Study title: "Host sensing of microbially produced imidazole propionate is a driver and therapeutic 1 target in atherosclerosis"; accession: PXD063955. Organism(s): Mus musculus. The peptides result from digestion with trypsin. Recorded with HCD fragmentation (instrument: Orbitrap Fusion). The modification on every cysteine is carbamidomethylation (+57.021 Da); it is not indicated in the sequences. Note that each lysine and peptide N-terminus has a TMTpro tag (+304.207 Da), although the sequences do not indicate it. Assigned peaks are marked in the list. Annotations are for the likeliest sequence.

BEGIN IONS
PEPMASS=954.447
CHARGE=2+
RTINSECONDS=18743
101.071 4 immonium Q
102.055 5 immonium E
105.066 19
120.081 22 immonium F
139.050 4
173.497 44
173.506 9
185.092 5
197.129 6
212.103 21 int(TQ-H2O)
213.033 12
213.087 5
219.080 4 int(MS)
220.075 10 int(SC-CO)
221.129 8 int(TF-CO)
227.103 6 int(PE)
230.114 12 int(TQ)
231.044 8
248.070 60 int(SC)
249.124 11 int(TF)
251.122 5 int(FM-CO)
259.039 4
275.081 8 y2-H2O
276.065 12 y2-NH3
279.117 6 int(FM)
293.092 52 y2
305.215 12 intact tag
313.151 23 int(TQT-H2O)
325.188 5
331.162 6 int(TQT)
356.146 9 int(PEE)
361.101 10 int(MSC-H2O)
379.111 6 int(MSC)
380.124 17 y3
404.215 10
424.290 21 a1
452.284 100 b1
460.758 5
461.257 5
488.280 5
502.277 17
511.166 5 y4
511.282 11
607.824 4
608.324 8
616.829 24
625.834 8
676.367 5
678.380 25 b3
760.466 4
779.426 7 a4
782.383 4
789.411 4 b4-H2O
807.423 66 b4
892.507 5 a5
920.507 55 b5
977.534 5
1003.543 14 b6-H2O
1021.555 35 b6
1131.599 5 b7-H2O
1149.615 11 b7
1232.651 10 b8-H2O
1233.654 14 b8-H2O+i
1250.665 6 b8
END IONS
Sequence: FPEELTQTFMSCN
Certainty: firm
Modified residues: only the fixed ones
Elemental formula: C77[13C]7H127N17[15N]2O27S2
Matched intensity: 75%
Cleavages seen: 10 of 12
Protein: Elongation factor 1-gamma (Eef1g, Q9D8N0)
Location: 328-340
Order not shown by the fragments: P2-E3, C12-N13